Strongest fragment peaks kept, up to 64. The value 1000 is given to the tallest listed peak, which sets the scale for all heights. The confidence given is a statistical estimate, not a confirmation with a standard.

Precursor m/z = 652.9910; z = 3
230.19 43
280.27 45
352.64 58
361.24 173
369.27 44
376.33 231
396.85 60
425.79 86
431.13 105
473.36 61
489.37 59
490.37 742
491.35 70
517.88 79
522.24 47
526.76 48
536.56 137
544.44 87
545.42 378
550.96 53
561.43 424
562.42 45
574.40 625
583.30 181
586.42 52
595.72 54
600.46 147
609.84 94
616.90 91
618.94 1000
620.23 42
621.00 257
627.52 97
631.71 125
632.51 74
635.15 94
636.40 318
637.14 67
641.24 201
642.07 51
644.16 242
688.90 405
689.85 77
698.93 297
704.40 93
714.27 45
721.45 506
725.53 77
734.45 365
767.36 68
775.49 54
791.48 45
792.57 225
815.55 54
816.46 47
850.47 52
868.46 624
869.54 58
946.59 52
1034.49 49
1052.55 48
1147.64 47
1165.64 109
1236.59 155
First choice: (tmt)-C(cam)M(ox)ETTPSLAC(cam)ANK(tmt)
Confidence in the match: near certain, 99%
Modifications: a TMT 6/10/11-plex tag on the N-terminus, carbamidomethylation on C1, oxidation on M2, carbamidomethylation on C10 and a TMT 6/10/11-plex tag on K13
Calculated monoisotopic mass: 1955.9521 Da
Precursor error: -0.4 ppm
Matched intensity: 69%
Cleavages seen: 8 of 12
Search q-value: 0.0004
Precursor neutral mass: 1955.951 Da
Peak identities: {"y1": 376.33, "y2": 490.37, "y3": 561.43, "y4": 721.45, "y4^2": 361.24, "y5": 792.57, "y5^2": 396.85, "y8^2": 545.42, "b4": 767.36, "b5": 868.46, "b7": 1052.55, "b7^2": 526.76, "b8": 1165.64, "b8^2": 583.30, "b9": 1236.59, "b9^2": 618.94, "b10^2": 698.93, "b11^2": 734.45, "b12^2": 791.48, "y2-17": 473.36, "y3-17": 544.44, "y4-17": 704.40, "y8-18^2": 536.56, "b5-18": 850.47, "b7-18": 1034.49, "b7-18^2": 517.88, "b8-18": 1147.64, "b8-18^2": 574.40, "b9-18^2": 609.84, "b11-18^2": 725.53, "y2 13C": 491.35, "y3 13C": 562.42, "b5 13C": 869.54}

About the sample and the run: The sample derives from Homo sapiens. Conditions of this sample: run type: fraction series; strain: Jurkat; material: cells; health: T-cell acute lymphoblastic leukemia cell line; time: 4 hours; tmt channels: vehicle (DMSO) x3, ALV1 1 µM, ALV2 1 µM; fraction: 22. Digest: trypsin. The mass spectrometer used was Orbitrap Fusion Lumos, with CID as the fragmentation method. Fragment tolerance: 0.5 m/z.